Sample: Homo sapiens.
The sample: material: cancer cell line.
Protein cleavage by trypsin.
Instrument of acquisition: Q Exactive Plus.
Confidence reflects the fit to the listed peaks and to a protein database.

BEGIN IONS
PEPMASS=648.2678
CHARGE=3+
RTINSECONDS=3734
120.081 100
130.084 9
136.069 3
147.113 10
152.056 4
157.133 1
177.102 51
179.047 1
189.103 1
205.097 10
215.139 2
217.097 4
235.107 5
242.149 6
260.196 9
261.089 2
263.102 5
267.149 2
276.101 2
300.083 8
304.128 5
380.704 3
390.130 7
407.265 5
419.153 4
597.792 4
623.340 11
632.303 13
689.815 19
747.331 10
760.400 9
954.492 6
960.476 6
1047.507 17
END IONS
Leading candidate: GFFDDS[Phospho]FSEAHSEFLK
Assignment confidence: 0.99
Other possibilities: none close
Calculated monoisotopic mass: 1941.7822 Da
Share of listed intensity explained: 85%
Source protein: Protein disulfide-isomerase A3 (PDIA3, P30101)
Residues: 158-173
Precursor neutral mass: 1941.782 Da
Peptide ends: one end was not made by the enzyme
Residues the ladder does not order: G1-F2, F3-S6, E9-A10, S12-E13
Ions assigned:
120.081	immonium F
177.102	a2
689.815	y12-H3PO4^2
1047.507	y9
632.303	y11-H3PO4^2
623.340	y5
205.097	b2
747.331	y13-H3PO4^2
147.113	y1
260.196	y2
760.400	y6
130.084	y1-NH3
960.476	y8
407.265	y3
235.107	internal FS
263.102	internal FD
217.097	internal FS-H2O
597.792	y10^2
380.704	y6^2